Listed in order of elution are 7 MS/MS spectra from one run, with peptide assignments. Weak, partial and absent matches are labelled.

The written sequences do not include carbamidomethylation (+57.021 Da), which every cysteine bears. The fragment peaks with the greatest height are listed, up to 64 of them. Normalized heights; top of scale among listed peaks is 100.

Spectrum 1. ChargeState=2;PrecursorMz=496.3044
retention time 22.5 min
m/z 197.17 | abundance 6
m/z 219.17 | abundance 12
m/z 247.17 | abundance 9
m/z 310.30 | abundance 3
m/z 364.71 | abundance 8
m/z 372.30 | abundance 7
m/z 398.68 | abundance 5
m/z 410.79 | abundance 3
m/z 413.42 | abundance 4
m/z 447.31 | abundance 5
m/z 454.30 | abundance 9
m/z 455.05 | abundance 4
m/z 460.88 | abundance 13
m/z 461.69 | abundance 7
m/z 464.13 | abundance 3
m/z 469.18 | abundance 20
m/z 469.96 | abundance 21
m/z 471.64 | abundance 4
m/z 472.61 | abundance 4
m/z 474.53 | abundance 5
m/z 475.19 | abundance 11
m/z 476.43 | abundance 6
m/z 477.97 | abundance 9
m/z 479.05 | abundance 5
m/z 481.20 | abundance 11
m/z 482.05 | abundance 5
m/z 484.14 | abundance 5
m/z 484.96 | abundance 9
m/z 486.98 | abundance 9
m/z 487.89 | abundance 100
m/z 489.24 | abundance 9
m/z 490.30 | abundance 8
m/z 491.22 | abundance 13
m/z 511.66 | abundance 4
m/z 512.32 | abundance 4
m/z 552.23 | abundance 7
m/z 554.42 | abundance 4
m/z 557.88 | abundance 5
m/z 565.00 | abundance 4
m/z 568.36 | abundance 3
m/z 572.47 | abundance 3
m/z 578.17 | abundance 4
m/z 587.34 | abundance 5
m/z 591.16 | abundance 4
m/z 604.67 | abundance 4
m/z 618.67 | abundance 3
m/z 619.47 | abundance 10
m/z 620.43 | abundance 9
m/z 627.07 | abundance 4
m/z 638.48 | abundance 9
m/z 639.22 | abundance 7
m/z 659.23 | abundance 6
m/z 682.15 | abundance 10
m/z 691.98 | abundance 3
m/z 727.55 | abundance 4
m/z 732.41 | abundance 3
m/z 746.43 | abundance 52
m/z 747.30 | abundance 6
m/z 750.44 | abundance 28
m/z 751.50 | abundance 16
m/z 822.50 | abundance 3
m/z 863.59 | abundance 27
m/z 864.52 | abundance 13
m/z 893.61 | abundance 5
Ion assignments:
y6	750.44
y7	863.59
y6 isotope	751.50
y7 isotope	864.52
y5	619.47
First choice: KIMPLVYK
Confidence: about even, 50%
Also possible: another sequence or form (about even, 50%)

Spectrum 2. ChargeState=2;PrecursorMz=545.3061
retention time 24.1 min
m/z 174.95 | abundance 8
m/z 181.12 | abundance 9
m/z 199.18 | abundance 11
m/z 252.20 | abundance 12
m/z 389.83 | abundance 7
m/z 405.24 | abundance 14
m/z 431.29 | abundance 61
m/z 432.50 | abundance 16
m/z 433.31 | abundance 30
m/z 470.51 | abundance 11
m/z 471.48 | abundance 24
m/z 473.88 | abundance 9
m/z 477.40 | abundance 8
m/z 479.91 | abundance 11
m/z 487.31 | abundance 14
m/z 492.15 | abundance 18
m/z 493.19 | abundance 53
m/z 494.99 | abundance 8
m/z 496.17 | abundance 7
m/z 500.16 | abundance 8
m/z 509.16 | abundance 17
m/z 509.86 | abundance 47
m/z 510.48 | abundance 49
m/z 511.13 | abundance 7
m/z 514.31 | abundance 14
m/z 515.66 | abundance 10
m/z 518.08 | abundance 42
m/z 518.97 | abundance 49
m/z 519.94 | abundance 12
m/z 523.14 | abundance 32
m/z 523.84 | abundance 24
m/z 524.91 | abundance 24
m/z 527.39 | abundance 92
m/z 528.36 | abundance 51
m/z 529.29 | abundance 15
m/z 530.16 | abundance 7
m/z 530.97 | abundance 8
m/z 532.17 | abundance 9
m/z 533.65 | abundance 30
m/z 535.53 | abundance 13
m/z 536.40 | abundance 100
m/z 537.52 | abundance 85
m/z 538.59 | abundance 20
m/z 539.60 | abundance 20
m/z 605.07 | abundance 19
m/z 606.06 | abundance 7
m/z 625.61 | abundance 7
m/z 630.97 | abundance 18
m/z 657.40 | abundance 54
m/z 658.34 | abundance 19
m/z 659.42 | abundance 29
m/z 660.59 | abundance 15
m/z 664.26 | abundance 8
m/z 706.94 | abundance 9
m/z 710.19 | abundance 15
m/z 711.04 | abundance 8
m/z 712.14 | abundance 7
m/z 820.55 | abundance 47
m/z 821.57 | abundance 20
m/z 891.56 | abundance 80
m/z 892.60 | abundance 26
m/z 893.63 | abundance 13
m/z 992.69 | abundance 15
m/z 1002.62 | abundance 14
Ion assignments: no assignments
First choice: no peptide assigned

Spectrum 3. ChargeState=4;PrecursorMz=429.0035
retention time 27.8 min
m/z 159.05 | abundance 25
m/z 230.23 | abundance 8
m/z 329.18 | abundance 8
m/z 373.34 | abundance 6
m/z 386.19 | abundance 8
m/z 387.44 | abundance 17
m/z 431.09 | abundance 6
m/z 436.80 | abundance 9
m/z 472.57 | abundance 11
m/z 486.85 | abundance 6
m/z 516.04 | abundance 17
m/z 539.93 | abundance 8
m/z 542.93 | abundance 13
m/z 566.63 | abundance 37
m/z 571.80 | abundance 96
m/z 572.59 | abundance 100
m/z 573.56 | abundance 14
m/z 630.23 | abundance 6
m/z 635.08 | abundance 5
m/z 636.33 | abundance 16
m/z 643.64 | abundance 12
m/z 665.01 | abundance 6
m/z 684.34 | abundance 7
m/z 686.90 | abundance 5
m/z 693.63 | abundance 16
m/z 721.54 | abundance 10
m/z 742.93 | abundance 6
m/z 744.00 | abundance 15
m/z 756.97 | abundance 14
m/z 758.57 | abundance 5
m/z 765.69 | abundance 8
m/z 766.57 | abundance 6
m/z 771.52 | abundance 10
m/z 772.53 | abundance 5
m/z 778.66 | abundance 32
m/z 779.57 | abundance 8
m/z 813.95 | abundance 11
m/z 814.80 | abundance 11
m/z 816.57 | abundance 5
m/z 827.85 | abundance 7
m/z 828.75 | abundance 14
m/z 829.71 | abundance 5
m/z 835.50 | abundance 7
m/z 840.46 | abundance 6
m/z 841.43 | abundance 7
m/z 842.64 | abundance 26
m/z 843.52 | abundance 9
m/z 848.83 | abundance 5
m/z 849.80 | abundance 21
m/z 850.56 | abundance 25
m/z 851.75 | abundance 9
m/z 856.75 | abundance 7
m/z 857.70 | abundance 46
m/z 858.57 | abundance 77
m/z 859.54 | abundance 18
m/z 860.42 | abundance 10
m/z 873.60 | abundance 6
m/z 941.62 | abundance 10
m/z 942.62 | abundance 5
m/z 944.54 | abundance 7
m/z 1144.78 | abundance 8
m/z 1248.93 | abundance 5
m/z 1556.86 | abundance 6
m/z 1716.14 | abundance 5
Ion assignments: no assignments
First choice: unassigned

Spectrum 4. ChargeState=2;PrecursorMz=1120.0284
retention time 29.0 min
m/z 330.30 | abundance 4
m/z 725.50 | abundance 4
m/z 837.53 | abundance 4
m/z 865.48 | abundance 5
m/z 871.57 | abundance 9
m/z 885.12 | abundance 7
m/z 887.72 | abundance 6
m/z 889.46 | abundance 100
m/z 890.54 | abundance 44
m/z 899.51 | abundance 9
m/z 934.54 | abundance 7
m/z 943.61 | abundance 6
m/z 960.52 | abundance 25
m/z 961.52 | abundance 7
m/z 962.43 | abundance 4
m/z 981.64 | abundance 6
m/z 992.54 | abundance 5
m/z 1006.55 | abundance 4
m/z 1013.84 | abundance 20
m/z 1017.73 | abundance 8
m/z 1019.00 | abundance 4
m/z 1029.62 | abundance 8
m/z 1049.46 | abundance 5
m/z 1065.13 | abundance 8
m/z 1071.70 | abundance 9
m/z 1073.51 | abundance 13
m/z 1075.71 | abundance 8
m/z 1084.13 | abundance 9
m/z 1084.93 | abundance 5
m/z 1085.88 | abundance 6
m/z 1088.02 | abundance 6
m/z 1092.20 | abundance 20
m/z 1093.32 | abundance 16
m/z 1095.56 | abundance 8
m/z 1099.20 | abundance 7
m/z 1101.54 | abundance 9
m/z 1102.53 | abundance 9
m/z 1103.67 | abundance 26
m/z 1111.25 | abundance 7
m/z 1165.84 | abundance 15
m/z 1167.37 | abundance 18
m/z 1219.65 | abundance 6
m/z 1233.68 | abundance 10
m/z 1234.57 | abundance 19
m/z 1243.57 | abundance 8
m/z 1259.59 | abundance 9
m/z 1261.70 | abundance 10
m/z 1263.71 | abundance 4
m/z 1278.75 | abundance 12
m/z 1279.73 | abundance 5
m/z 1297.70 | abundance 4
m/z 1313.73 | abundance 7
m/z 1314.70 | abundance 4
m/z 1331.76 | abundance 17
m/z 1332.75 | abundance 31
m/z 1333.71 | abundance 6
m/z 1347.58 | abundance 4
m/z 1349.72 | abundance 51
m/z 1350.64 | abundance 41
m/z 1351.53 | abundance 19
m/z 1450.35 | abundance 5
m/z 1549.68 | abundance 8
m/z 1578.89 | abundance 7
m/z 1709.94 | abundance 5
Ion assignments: no assignments
First choice: no reliable match

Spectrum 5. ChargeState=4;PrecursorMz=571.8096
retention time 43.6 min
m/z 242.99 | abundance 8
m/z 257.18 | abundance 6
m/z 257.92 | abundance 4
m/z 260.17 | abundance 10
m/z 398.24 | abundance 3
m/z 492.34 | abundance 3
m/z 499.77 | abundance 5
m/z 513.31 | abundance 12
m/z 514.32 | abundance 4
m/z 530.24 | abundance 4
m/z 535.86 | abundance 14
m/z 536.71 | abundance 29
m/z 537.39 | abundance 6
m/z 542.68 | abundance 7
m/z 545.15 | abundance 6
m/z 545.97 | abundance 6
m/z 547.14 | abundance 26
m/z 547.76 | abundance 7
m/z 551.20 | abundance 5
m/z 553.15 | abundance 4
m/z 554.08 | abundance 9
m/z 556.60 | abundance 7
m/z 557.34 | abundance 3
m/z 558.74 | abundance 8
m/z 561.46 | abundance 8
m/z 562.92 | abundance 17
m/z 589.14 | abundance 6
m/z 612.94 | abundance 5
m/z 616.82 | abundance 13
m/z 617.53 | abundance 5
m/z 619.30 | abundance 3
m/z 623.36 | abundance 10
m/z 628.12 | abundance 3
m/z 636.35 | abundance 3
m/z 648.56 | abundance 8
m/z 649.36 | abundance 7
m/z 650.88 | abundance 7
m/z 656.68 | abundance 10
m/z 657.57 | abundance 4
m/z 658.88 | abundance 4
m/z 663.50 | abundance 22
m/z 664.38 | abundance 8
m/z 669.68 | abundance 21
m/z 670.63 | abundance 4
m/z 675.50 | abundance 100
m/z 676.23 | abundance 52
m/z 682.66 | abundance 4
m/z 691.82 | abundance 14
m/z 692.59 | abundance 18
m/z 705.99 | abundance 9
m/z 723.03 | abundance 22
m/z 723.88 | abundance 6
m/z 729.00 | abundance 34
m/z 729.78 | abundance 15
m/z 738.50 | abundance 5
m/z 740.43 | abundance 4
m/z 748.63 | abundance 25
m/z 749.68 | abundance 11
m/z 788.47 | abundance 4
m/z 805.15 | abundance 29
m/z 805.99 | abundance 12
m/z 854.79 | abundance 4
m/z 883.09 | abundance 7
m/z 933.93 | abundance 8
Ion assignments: no assignments
First choice: not identified

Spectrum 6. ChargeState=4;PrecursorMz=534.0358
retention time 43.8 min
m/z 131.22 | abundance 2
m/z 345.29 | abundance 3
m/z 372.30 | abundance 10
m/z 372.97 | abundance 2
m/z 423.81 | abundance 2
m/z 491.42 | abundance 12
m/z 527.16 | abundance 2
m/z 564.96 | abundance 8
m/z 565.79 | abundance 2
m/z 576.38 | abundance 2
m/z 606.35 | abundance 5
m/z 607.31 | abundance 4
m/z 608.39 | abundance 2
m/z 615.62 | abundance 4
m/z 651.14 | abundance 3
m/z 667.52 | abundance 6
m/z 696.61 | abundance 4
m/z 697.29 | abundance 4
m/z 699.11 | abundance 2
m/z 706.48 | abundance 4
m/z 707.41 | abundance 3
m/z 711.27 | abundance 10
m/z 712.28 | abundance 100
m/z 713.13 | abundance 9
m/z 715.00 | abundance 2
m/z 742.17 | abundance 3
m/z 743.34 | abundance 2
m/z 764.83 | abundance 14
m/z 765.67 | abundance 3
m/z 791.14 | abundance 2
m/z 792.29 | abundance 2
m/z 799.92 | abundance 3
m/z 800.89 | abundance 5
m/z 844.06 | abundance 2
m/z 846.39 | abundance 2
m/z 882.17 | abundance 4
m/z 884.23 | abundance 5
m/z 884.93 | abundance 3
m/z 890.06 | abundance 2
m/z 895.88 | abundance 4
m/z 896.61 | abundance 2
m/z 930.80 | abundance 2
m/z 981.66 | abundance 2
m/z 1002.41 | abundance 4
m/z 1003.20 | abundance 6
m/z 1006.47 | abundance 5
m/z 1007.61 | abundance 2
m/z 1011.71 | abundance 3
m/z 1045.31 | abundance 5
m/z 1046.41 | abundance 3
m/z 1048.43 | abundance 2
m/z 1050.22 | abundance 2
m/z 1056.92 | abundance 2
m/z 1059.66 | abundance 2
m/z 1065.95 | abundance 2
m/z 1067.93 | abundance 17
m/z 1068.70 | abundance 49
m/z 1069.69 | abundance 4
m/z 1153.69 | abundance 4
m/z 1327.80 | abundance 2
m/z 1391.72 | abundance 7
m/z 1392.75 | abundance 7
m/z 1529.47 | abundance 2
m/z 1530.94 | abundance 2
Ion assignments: no assignments
First choice: unidentified

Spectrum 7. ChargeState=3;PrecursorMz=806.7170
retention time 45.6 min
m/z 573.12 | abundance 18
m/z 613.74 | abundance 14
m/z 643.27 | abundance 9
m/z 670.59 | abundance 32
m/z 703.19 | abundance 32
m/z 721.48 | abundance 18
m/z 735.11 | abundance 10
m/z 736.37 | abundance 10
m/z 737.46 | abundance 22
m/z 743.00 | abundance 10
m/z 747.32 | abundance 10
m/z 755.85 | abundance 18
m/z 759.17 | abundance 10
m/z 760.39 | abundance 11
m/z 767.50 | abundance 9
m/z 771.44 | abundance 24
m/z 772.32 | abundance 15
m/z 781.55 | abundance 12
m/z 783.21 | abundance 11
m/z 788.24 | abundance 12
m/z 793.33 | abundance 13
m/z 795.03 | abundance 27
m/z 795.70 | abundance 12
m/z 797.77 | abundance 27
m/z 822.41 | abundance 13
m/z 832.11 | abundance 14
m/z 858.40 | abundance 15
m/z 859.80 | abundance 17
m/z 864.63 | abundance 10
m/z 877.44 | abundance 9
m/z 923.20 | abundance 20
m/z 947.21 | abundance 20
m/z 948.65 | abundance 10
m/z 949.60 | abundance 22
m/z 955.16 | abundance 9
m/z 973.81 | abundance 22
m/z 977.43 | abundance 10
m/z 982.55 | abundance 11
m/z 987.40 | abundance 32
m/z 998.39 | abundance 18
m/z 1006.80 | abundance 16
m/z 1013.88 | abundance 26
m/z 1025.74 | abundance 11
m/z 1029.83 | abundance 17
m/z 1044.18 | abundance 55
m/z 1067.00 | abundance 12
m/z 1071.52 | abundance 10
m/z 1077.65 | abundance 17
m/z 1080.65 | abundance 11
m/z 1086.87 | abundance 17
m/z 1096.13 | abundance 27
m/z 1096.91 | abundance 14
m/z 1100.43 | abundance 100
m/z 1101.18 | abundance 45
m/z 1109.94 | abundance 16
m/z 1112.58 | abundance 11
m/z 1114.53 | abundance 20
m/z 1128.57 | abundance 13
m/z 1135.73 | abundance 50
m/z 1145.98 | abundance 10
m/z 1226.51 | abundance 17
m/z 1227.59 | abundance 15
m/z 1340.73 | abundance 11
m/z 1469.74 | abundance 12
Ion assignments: no assignments
First choice: unidentified

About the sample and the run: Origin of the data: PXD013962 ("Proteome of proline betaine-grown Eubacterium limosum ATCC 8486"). organism=Eubacterium limosum. Anaerobic cultures harvested at OD600 0.45; cryogrinding, RIPA and urea/thiourea lysis, TCA precipitation, trypsin digestion; 2D LC (high-pH C18, 8 fractions, then low-pH C18) on Orbitrap Fusion with CID/ETD ion-trap MS2. The enzyme used for digestion was trypsin. The experiment used Orbitrap Fusion as its mass spectrometer. Fragment masses are of low resolution, good to about 0.5 m/z.